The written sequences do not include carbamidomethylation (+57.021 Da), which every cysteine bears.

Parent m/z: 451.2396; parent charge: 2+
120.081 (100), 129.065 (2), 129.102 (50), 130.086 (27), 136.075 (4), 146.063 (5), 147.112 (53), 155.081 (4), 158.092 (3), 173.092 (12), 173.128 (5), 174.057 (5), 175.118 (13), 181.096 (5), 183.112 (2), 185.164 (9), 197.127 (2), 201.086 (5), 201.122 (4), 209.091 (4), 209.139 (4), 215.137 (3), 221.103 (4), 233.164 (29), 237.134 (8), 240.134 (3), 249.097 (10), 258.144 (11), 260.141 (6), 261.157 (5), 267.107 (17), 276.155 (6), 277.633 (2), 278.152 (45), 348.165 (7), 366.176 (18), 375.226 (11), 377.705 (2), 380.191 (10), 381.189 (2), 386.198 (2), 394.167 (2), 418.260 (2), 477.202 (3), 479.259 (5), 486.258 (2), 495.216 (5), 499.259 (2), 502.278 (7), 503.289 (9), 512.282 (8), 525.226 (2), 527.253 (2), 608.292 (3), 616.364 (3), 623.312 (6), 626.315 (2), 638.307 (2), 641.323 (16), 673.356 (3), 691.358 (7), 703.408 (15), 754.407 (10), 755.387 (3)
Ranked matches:
* FLEHVEK	99%
Calculated monoisotopic mass: 900.4705 Da
Mass error: -6.5 ppm
Share of listed intensity explained: 66%
Bond coverage: 6 of 6
From protein: DNA excision repair protein ERCC-6-like (Ercc6l, Q8BHK9)
Protein positions: 968-974
Protein's organism: Mus musculus
Measured neutral mass: 900.465 Da
Residues the ladder does not order: none
Fragment assignments: 120.081 F immonium, 129.102 y1-H2O, 130.086 y1-NH3, 147.112 y1, 209.139 HV-CO internal, 233.164 a2, 237.134 HV internal, 249.097 EH-H2O internal, 258.144 y2-H2O, 261.157 b2, 267.107 EH internal, 276.155 y2, 348.165 EHV-H2O internal, 366.176 EHV internal, 375.226 y3, 377.705 y6^2, 380.191 LEH internal, 479.259 LEHV internal, 495.216 EHVE internal, 512.282 y4, 527.253 b4, 623.312 y5-H2O, 641.323 y5, 754.407 y6, 755.387 b6

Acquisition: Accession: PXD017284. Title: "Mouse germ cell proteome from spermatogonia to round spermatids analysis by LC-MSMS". Species sampled: Mus musculus. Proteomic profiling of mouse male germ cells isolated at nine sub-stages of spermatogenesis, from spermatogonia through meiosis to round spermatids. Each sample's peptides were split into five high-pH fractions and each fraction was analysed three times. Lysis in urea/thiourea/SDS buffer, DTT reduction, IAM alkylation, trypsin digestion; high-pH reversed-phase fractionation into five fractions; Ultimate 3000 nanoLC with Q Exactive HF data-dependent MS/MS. Digestion enzyme: trypsin. Instrument: Q Exactive HF; fragmentation: HCD.